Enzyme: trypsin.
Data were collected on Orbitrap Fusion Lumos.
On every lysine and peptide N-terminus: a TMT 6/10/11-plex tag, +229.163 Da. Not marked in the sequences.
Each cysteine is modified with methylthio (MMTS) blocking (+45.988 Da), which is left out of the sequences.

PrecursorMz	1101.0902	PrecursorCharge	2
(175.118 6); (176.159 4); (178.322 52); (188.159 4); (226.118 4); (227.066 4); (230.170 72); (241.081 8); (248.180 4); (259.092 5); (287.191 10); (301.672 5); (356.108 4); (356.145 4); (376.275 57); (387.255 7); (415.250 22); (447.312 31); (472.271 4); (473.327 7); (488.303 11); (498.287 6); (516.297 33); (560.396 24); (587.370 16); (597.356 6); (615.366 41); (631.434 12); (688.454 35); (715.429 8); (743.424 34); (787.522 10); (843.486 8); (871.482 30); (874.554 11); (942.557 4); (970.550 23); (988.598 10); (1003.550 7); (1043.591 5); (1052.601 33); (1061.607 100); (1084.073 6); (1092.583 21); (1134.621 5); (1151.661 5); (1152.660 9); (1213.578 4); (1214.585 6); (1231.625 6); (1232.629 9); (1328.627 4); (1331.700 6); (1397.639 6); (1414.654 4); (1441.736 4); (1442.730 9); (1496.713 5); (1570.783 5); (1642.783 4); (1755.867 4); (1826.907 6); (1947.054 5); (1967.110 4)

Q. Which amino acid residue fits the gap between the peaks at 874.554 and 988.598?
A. Gap of 114.044 observed, consistent with residue mass 114.043 for asparagine (N).

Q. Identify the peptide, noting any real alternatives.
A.
1. GQTVQQVY(+79.97)NSVGALAK | 99%

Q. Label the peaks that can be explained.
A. 376.275 -> y1, 447.312 -> y2, 560.396 -> y3, 631.434 -> y4, 688.454 -> y5, 787.522 -> y6, 874.554 -> y7, 988.598 -> y8, 1231.625 -> y9, 287.191 -> b1, 415.250 -> b2, 516.297 -> b3, 615.366 -> b4, 743.424 -> b5, 871.482 -> b6, 970.550 -> b7, 1213.578 -> b8, 1414.654 -> b10, 1441.736 -> y11-NH3, 498.287 -> b3-H2O, 597.356 -> b4-H2O, 1397.639 -> b10-NH3, 387.255 -> a2, 488.303 -> a3, 587.370 -> a4, 715.429 -> a5, 843.486 -> a6, 942.557 -> a7, 1092.583 -> prec-NH3++, 230.170 -> whole tag, 1214.585 -> b8 iso1, 1232.629 -> y9 iso1

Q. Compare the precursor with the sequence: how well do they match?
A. Since the calculated m/z is 1101.0902, the error works out to 0.0 ppm.

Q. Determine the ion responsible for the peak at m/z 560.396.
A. It is y3 at m/z 560.396: the last 3 residues (LAK), charge 1+.

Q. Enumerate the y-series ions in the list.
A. y1, y2, y3, y4, y5, y6, y7, y8 and y9.

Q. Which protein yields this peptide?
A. Myosin-4 (Myh4, Q5SX39), residues 417 to 432; it is shared, with other genes numbering 1.